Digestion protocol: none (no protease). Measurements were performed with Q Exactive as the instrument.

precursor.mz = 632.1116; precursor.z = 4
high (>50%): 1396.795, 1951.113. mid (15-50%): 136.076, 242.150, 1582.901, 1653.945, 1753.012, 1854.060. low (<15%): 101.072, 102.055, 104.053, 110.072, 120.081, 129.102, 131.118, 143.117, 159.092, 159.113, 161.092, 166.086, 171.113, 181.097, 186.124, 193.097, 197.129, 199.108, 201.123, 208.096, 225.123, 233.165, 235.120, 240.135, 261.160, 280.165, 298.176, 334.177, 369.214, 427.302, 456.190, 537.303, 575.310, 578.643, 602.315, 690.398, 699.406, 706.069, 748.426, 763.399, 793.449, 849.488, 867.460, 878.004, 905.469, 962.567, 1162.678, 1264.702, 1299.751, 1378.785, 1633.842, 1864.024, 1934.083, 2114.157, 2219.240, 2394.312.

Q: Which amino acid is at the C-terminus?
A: L/I, that is, leucine or isoleucine.

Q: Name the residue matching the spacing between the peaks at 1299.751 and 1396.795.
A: The gap is 97.044, which matches proline (P), residue mass 97.053.

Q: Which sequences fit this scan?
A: LQIGYPTVASVPHSIINGYKRVL
ID confidence: 99%
Also possible: none

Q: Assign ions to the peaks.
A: {"imm. Q": 101.072, "imm. H": 110.072, "imm. Y": 136.076, "internal IG-CO": 143.117, "internal IG": 171.113, "internal PT-H2O": 181.097, "internal VP": 197.129, "internal PT": 199.108, "internal TV": 201.123, "b2-NH3+": 225.123, "internal PH": 235.120, "b2+": 242.150, "internal PTV-H2O": 280.165, "internal PTV": 298.176, "internal IGY": 334.177, "internal PTVA": 369.214, "b5+": 575.310, "y12-NH3++": 690.398, "y13++": 748.426, "y7+": 849.488, "y8+": 962.567, "y10+": 1162.678, "y11+": 1299.751, "y12-H2O+": 1378.785, "y12+": 1396.795, "y14+": 1582.901, "y15+": 1653.945, "y16+": 1753.012, "y17+": 1854.060, "y18-NH3+": 1934.083, "y18+": 1951.113, "y19+": 2114.157, "b22+": 2394.312}

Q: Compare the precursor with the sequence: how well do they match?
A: From the calculated m/z, 632.1114, an error of +0.3 ppm follows.

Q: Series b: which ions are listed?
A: b2, b5 and b22.

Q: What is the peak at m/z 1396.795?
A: mz=1396.795; ion=y12+; description=the last 12 residues (PHSIINGYKRVL), charge 1+